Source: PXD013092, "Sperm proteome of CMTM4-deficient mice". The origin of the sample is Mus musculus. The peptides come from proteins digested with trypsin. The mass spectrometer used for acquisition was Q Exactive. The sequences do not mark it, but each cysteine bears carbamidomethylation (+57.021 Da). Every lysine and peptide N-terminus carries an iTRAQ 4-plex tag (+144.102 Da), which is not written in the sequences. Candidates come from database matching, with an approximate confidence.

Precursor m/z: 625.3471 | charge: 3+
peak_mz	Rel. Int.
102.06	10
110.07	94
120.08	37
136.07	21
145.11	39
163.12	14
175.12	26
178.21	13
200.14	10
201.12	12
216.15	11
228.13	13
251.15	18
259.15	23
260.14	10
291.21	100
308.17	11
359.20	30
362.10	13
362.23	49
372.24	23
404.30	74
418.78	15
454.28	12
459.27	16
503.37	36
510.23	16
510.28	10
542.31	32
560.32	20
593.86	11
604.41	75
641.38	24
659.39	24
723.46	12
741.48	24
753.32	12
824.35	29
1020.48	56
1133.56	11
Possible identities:
* NLSTVMDDIHTVLK [secure, 99%]
Mods: only the fixed ones | Molecular formula: C76[13C]6H140N20[15N]2O25S | Backbone bonds with an ion: 11 of 13 | Observed mass: 1873.019 Da | Order not fixed by the main ion series: M6-D8
Fragment ions:
m/z 110.07: Imm-H
m/z 145.11: whole tag
m/z 201.12: LS internal
m/z 251.15: IH internal
m/z 259.15: b1
m/z 291.21: y1
m/z 362.10: MDD internal
m/z 362.23: y5-H2O^2
m/z 372.24: b2
m/z 404.30: y2
m/z 418.78: y6-H2O^2
m/z 459.27: b3
m/z 503.37: y3
m/z 542.31: b4-H2O
m/z 560.32: b4
m/z 604.41: y4
m/z 641.38: b5-H2O
m/z 659.39: b5
m/z 723.46: y5-H2O
m/z 741.48: y5
m/z 1020.48: b8
m/z 1133.56: b9